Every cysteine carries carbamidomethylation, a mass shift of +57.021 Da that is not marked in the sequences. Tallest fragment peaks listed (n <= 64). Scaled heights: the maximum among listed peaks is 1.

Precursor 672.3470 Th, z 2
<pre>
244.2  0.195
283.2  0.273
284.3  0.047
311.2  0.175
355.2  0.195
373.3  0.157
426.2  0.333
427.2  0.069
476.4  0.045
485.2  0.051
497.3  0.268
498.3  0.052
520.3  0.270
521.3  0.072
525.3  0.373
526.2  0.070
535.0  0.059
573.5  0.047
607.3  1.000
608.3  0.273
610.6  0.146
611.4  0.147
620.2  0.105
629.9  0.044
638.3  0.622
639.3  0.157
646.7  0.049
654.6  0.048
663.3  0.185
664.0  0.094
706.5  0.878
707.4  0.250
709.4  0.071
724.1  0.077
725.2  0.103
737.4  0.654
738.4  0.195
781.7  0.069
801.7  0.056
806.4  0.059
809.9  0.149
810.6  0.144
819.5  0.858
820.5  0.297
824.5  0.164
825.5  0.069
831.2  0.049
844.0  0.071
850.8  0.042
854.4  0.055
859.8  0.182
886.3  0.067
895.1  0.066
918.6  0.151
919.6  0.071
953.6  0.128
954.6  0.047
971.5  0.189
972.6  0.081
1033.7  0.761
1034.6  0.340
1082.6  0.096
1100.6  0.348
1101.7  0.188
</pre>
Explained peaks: y2 244.2, y3 373.3, y4 520.3, y5 607.3, y6 706.5, y7 819.5, y8 918.6, y9 1033.7, b2 311.2, b3 426.2, b4 525.3, b5 638.3, b6 737.4, b7 824.5, b8 971.5, b9 1100.6, y3-H2O 355.2, b7-H2O 806.4, b8-H2O 953.6, b9-H2O 1082.6, a2 283.2, a4 497.3, a6 709.4, p-H2O++ 663.3, b3 13C 427.2, y4 13C 521.3, b4 13C 526.2, y5 13C 608.3, b5 13C 639.3, y6 13C 707.4, b6 13C 738.4, y7 13C 820.5, b7 13C 825.5, y8 13C 919.6, b8 13C 972.6, y9 13C 1034.6, b9 13C 1101.7
Sequence: YFDVLVSFEPK
Probability correct: 99%
Could also be: none found
Mods: none; Formula: C66H94N12O18; Theoretical neutral mass: 1342.6809 Da; Mass error: -1.1 ppm; Matched intensity: 83%; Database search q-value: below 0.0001; Neutral mass: 1342.679 Da

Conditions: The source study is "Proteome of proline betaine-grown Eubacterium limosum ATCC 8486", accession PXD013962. The sample is from Eubacterium limosum. Sample conditions: strain: ATCC 8486; material: cells; medium: defined medium with 50 mM proline betaine; treatment: growth substrate proline betaine. Digestion of the proteins employed trypsin. Mass spectrometer: Orbitrap Fusion. The fragment scans are low resolution (about ±0.5 m/z).